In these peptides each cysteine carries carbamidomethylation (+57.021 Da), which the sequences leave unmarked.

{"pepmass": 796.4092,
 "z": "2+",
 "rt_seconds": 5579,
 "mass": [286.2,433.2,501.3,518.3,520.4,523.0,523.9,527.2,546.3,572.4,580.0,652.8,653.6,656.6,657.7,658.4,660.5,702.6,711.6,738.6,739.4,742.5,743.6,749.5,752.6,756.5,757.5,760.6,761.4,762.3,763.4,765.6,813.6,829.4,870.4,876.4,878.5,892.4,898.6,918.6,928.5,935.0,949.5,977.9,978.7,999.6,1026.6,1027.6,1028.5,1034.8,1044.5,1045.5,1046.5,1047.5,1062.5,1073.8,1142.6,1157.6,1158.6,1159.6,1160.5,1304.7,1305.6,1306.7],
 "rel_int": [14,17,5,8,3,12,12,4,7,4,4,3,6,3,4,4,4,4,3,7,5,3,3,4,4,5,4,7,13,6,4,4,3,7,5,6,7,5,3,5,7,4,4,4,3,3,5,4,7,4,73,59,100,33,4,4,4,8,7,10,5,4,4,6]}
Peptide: DAVFIPAGWDNDK(+8.01)K(+8.01), probability 99%
Modified residues: a heavy SILAC label on K13 and a heavy SILAC label on K14 | Elemental formula: C60[13C]12H106N14[15N]4O22 | Calculated monoisotopic mass: 1590.8013 Da | Matched intensity: 38% | Cleavages seen: 6 of 13 | From protein: Cytoplasmic dynein 1 light intermediate chain 1 (DYNC1LI1, Q9Y6G9) | Stretches of unproven order: D1-V3, G8-D10, N11-K14
Peak identities: b(3) (286.2), b(4) (433.2), a(5) (518.3), y(4) (520.4), b(5) (546.3), y(7) (878.5), y(8) (949.5), y(9)-H2O (1028.5), y(9) (1046.5), y(9) isotope (1047.5), y(10)-NH3 (1142.6), y(10) (1159.6), y(10) isotope (1160.5), y(11) (1306.7)

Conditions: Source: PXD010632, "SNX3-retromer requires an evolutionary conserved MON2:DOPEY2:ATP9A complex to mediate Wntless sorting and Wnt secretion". The analysed material came from Homo sapiens. For digestion, trypsin was used. Fragmentation by CID; spectra measured on LTQ Orbitrap Velos. Fragment masses are of low resolution, good to about 0.5 m/z.